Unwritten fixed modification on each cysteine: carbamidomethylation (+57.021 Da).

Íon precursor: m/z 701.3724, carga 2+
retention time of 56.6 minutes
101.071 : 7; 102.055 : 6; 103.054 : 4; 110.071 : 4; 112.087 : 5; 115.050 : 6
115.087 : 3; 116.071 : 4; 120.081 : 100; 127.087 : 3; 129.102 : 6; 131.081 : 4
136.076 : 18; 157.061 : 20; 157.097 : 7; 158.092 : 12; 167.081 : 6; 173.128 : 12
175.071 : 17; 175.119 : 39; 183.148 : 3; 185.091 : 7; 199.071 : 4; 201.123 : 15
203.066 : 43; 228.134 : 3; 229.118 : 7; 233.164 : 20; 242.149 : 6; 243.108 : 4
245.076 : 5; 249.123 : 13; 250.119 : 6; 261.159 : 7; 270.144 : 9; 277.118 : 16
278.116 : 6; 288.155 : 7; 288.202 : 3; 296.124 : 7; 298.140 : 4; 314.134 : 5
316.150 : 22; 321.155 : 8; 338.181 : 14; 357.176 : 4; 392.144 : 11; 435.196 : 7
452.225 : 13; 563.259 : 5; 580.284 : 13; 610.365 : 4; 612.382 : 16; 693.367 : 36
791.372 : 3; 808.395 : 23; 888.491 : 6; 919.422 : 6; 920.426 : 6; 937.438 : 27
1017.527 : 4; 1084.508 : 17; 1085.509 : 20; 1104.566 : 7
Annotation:
ion	m/z
y1 +R	175.119
y2 +L	288.202
y5 +PIN	612.382
y7 +FE	888.491
y8 +E	1017.527
y9 +S	1104.566
b2 +SL	201.123
y1-NH3	158.092
a2	173.128
int. PSE-H2O	296.124
int. PSE	314.134
Imm-E	102.055
Imm-R-NH3	112.087
Imm-F	120.081
Candidates:
1. SLPSEFEPINLR 99%
Calculated monoisotopic mass: 1400.7300 Da
Mass error: +0.2 ppm
Share of listed intensity explained: 31%
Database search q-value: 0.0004
Stretches of unproven order: S1-L2, F6-E7, P8-N10
Probable co-eluting peptide: SDLFENLQNYR, 2+, precursor 699.84. Ions: b2 203.066, b3 316.150, y2 338.181, y3 452.225, y4 580.284, y5 693.367

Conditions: For digestion, trypsin was used. The peptide ions were fragmented by HCD.